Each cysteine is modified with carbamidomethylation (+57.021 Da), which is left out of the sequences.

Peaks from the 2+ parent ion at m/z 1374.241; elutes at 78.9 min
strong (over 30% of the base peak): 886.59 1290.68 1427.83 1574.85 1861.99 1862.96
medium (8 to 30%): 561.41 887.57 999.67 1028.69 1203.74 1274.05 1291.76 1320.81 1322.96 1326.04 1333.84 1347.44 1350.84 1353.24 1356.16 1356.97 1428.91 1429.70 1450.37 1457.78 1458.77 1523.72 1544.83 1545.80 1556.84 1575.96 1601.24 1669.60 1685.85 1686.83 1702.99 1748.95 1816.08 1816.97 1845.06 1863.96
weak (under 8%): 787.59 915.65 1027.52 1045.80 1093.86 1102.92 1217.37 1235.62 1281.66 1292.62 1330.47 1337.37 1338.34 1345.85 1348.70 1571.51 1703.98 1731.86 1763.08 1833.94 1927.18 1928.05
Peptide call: VTNTQIFQLQFHSGFIPLDTTVLK (99%)
Modifications: none
Elemental formula: C128H199N31O36
Theoretical neutral mass: 2746.4694 Da
Matched intensity: 75%
From protein: Auxilin (Dnajc6, Q80TZ3)
Neutral mass: 2746.467 Da
Marked peaks: 561.41 (y5), 787.59 (b7-NH3), 886.59 (y8), 887.57 (y8 isotope), 915.65 (b8-NH3), 999.67 (y9), 1027.52 (b9-H2O), 1028.69 (b9-NH3), 1045.80 (b9), 1102.92 (y19^2+), 1203.74 (y11), 1217.37 (y21^2+), 1290.68 (y12), 1291.76 (y12 isotope), 1320.81 (b11), 1427.83 (y13), 1428.91 (y13 isotope), 1457.78 (b12), 1458.77 (b12 isotope), 1544.83 (b13), 1545.80 (b13 isotope), 1556.84 (y14-H2O), 1574.85 (y14), 1575.96 (y14 isotope), 1685.85 (y15-NH3), 1686.83 (y15-NH3 isotope), 1702.99 (y15), 1703.98 (y15 isotope), 1731.86 (b15-NH3), 1748.95 (b15), 1816.08 (y16), 1816.97 (y16 isotope), 1833.94 (a16), 1845.06 (b16-NH3), 1861.99 (b16), 1862.96 (b16 isotope), 1927.18 (y17-NH3), 1928.05 (y17-NH3 isotope)

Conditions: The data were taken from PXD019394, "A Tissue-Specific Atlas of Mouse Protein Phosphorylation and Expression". The sample derives from Mus musculus. Recorded for this sample: run type: fraction series; material: brain; extract: whole proteome, in-gel tryptic digest; fraction: 5. The proteins underwent trypsin digestion. Mass spectrometer LTQ Orbitrap, fragmentation CID. Fragment m/z values are accurate only to about 0.5.